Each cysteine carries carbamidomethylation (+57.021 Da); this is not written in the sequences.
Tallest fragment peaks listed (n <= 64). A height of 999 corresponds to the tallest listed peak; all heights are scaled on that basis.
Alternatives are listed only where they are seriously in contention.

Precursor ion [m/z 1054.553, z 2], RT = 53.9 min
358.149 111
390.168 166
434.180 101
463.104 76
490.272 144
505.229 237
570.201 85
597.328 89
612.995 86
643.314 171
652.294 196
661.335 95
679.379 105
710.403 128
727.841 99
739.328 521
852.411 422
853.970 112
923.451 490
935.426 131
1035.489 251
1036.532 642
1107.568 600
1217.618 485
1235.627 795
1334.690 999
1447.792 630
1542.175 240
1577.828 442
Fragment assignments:
mz,ion
505.229,y5
652.294,y6 +F
739.328,y7 +S
852.411,y8 +L
923.451,y9 +A
1036.532,y10 +L
1107.568,y11 +A
1235.627,y12 +Q
1334.690,y13 +V
1447.792,y14 +L
1217.618,y12-H2O
597.328,b6-CH4SO
643.314,b6-H2O
390.168,internal LM[+15.9949]E
Interpretation: IGTLM[+15.9949]ELVQALALSFADDGK, probability 99%
Formula: C93H154N22O31S | Calculated monoisotopic mass: 2107.0871 Da | Cleavages seen: 10 of 19 | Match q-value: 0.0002 | Protein: Adenylate kinase 5, chloroplastic (At5g35170, Q8VYL1) | Residues whose order the peaks leave open: I1-E6, A16-K20

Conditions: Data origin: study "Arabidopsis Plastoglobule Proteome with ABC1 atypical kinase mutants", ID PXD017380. The sample derives from Arabidopsis thaliana. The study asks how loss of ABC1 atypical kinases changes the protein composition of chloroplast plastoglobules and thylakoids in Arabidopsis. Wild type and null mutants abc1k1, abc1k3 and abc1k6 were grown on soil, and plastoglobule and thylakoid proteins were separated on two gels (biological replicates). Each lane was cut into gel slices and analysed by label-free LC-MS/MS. Sample conditions: strain: Col-0; time: 2.5 weeks growth; medium: soil, 16 hour photoperiod. Digested with trypsin. Data were collected on Q Exactive.